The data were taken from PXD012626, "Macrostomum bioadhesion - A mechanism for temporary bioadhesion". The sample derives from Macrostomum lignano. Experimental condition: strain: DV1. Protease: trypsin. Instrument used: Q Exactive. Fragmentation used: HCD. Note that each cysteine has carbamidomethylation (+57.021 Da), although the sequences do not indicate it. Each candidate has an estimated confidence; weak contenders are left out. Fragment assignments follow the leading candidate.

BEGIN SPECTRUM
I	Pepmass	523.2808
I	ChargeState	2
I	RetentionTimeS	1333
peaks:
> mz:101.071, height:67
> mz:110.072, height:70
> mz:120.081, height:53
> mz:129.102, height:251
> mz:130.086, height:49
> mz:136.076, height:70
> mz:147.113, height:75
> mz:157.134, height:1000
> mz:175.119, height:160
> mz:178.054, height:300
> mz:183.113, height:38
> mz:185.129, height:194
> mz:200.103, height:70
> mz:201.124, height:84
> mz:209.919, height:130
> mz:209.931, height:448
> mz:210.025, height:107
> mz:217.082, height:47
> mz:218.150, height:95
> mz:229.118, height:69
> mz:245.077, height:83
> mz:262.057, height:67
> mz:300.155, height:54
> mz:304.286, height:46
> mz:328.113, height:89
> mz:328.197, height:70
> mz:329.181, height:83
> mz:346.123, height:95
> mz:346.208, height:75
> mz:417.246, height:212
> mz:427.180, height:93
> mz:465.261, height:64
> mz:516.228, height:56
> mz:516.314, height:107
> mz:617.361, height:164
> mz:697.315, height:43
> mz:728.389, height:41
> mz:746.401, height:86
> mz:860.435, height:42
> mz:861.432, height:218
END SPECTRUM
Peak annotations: 101.071 immonium Q, 129.102 y1-H2O, 130.086 y1-NH3, 147.113 y1, 157.134 a2, 185.129 b2, 200.103 internal-AQ, 201.124 y2-NH3, 217.082 internal-DE-CO, 218.150 y2, 229.118 internal-LD, 245.077 internal-DE, 300.155 b3, 328.113 internal-DET-H2O, 328.197 y3-H2O, 329.181 y3-NH3, 346.123 internal-DET, 346.208 y3, 417.246 y4, 516.314 y5, 617.361 y6, 728.389 y7-H2O, 746.401 y7, 861.432 y8
Plausible peptides: {"ALDETVAQAK": "99%"}
Molecular formula: C44H76N12O17; Calculated monoisotopic mass: 1044.5451 Da; Precursor error: +1.8 ppm; Intensity explained: 65%; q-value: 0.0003; Observed mass: 1044.547 Da; Order not fixed by the main ion series: A1-L2